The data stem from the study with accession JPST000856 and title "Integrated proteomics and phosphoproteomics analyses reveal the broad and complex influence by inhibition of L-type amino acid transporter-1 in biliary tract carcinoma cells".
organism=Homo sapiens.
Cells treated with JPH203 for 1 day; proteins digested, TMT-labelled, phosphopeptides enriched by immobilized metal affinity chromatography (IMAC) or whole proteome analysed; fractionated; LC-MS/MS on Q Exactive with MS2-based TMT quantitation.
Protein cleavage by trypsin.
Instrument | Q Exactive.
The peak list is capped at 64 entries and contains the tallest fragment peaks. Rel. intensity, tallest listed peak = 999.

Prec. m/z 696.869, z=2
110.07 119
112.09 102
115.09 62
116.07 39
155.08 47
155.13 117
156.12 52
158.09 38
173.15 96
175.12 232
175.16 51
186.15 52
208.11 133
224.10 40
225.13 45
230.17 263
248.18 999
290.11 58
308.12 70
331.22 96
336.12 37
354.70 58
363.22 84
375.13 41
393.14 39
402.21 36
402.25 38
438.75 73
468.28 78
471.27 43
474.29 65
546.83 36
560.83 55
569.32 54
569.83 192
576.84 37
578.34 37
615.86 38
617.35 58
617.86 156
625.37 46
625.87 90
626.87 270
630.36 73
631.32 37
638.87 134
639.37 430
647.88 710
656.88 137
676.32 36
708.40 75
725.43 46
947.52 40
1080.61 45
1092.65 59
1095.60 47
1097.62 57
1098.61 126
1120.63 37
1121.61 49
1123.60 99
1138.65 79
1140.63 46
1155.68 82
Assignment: (tmt)-THTRVS(ph)VQR - near certain, 99%
Bonds covered: 6 of 8; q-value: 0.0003; Protein: Small ribosomal subunit protein uS5 (RPS2, P15880); Location: 276-284; Residues the ladder does not order: V5-S6, V7-Q8
Peak identities:
110.07 119 immonium H
112.09 102 immonium R-NH3
115.09 62 ?
116.07 39 ?
155.08 47 ?
155.13 117 ?
156.12 52 ?
158.09 38 y1-NH3
173.15 96 ?
175.12 232 y1
175.16 51 ?
186.15 52 ?
208.11 133 ?
224.10 40 ?
225.13 45 ?
230.17 263 cleaved tag
248.18 999 ?
290.11 58 ?
308.12 70 ?
331.22 96 b1
336.12 37 ?
354.70 58 b4-NH3++
363.22 84 b4++
375.13 41 ?
393.14 39 ?
402.21 36 ?
402.25 38 y3
438.75 73 ?
468.28 78 b2
471.27 43 y4-H3PO4
474.29 65 ?
546.83 36 ?
560.83 55 b8-H3PO4++
569.32 54 b3
569.83 192 ?
576.84 37 ?
578.34 37 ?
615.86 38 ?
617.35 58 ?
617.86 156 ?
625.37 46 ?
625.87 90 ?
626.87 270 ?
630.36 73 ?
631.32 37 ?
638.87 134 ?
639.37 430 ?
647.88 710 precursor-H3PO4++
656.88 137 ?
676.32 36 ?
708.40 75 b4-NH3
725.43 46 b4
947.52 40 ?
1080.61 45 ?
1092.65 59 ?
1095.60 47 ?
1097.62 57 ?
1098.61 126 ?
1120.63 37 ?
1121.61 49 ?
1123.60 99 ?
1138.65 79 ?
1140.63 46 ?
1155.68 82 ?